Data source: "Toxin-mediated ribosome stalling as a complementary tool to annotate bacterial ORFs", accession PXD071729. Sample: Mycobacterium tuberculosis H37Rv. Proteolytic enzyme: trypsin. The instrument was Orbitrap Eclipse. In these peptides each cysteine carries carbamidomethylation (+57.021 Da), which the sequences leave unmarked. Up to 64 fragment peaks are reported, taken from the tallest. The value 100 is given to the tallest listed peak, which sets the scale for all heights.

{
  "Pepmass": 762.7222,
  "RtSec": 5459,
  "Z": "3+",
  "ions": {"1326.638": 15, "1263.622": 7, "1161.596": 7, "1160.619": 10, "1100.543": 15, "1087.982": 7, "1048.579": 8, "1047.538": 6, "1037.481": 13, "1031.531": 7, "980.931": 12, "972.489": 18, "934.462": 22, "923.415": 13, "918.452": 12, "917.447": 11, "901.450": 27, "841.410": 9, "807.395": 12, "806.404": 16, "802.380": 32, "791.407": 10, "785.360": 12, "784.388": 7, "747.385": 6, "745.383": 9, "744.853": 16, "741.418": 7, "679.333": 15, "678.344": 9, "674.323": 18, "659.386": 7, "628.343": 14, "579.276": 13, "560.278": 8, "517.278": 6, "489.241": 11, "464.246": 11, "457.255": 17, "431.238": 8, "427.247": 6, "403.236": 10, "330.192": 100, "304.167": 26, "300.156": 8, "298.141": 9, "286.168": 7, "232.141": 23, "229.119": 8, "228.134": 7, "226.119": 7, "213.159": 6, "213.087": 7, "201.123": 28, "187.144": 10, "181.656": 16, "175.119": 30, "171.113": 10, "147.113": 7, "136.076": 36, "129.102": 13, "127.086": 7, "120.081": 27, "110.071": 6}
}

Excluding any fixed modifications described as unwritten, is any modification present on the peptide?
Modifications to report: none.

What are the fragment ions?
ion	m/z
y1 +R	175.119
y2 +G	232.141
y5 +AAD	489.241
y6 +A	560.278
y7 +N	674.323
y8 +Q	802.380
y9 +V	901.450
y10 +A	972.489
y12 +GA	1100.543
y14 +PE	1326.638
b3 +GVF	304.167
b4 +V	403.236
y8-NH3	785.360
a2	129.102
F immonium	120.081

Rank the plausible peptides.
GVFVLAATSNPEGAAVQNAAADGR
Est. probability: 0.99

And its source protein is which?
Orotidine 5'-phosphate decarboxylase (pyrF, P9WIU3), residues 145 to 168.

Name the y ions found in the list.
y1, y2, y5, y6, y7, y8, y9, y10, y12 and y14.